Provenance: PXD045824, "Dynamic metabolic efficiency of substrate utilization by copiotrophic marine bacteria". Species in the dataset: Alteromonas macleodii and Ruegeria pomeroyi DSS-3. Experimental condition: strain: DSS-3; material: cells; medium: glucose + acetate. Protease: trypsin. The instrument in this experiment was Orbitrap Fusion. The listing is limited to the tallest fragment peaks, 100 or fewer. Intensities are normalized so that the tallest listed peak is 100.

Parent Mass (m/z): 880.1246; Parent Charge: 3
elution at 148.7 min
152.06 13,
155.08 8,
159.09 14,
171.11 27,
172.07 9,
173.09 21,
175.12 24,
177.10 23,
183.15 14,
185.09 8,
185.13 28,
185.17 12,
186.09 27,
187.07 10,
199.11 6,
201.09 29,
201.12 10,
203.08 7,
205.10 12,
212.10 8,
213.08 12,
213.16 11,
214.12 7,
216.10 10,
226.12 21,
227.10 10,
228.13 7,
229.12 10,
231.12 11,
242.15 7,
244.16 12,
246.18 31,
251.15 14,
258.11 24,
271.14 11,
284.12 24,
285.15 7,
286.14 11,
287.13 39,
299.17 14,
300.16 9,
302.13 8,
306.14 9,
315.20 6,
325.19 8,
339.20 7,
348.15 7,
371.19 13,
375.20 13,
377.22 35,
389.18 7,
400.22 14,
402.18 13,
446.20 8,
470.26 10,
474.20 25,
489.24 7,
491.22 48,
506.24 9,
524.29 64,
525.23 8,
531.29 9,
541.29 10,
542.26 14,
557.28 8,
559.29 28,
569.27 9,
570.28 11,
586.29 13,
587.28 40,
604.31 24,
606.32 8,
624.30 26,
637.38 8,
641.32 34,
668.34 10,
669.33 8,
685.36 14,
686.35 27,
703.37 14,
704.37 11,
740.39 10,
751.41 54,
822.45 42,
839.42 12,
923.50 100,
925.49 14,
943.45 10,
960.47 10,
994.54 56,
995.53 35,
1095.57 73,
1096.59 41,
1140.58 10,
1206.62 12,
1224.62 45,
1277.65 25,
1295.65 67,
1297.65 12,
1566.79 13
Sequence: GFTNALVADALGNVAETATANIFMVK [99%]
Modified residues: none | Mass error: +1.8 ppm | Share of listed intensity explained: 68% | Source protein: Probable branched-chain-amino-acid aminotransferase (SPO0388, Q5LXH5) | Observed mass: 2637.352 Da | Order not fixed by the main ion series: G1-F2, N4-A5, A8-A10, L11-V14, V25-K26
Identified fragments:
int TA-H2O 155.08
int VA 171.11
int GN 172.07
int TA 173.09
a2 177.10
int AL 185.13
int LV-CO 185.17
int NA 186.09
int AD 187.07
int AE 201.09
b2 205.10
int LV 213.16
int NV 214.12
int TN 216.10
int NI 228.13
int MV 231.12
int ALG 242.15
y2 246.18
int ADA 258.11
int GNV 271.14
int AET-H2O 284.12
int LGN 285.15
int VAD 286.14
int TNA 287.13
int NAL 299.17
int DAL 300.16
int AET 302.13
b3 306.14
int ADAL 371.19
int NIF 375.20
y3 377.22
b4-H2O 402.18
b5-NH3 474.20
b5 491.22
int NIFM 506.24
y4 524.29
b6-H2O 586.29
b6-NH3 587.28
b6 604.31
y5 637.38
b7-H2O 685.36
b7-NH3 686.35
b7 703.37
y6 751.41
y7 822.45
y8 923.50
b10-NH3 943.45
b10 960.47
y9 994.54
y10 1095.57
y11-H2O 1206.62
y11 1224.62
y12-H2O 1277.65
y12 1295.65